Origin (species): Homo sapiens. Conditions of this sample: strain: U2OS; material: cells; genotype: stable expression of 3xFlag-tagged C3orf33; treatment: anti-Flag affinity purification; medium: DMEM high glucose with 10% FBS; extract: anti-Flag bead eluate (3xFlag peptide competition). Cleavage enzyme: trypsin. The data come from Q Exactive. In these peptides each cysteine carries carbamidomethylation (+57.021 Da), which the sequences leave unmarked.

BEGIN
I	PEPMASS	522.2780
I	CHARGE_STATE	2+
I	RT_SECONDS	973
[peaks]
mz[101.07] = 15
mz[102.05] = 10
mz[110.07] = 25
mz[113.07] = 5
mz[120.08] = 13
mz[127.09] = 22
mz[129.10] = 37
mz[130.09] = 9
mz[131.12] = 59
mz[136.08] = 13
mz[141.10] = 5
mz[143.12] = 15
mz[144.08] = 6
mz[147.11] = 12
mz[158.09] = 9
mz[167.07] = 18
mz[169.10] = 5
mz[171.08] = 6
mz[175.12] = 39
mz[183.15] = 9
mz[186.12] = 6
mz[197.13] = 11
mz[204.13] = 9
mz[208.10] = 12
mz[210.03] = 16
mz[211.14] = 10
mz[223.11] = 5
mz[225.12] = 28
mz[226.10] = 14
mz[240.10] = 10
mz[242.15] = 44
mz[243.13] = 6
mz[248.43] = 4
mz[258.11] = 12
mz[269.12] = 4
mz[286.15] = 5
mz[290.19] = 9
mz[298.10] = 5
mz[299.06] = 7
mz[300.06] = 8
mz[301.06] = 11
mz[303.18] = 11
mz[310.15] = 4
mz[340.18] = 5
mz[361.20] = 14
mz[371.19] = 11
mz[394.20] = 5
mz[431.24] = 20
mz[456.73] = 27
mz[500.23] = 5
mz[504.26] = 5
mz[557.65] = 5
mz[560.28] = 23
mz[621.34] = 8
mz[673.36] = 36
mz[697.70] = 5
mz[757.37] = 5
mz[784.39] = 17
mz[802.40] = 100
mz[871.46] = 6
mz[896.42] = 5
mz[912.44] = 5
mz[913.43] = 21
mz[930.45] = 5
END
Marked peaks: y1 (175.12), y2 (303.18), y3 (431.24), y4 (560.28), y5 (673.36), y6 (802.40), y7 (930.45), b2 (242.15), b3 (371.19), y1-NH3 (158.09), y2-NH3 (286.15), y6-H2O (784.39), y7-H2O (912.44), y7-NH3 (913.43), y7-H2O²⁺ (456.73), b2-NH3 (225.12), int(QE-H2O) (240.10), int(EL) (243.13), int(QE) (258.11), int(QELE) (500.23), Imm-Q (101.07), Imm-E (102.05)
Possible identities:
1. LQELEQQR, probability 0.99
PTMs: none; Chemical formula: C43H74N14O16; Taxon: Homo sapiens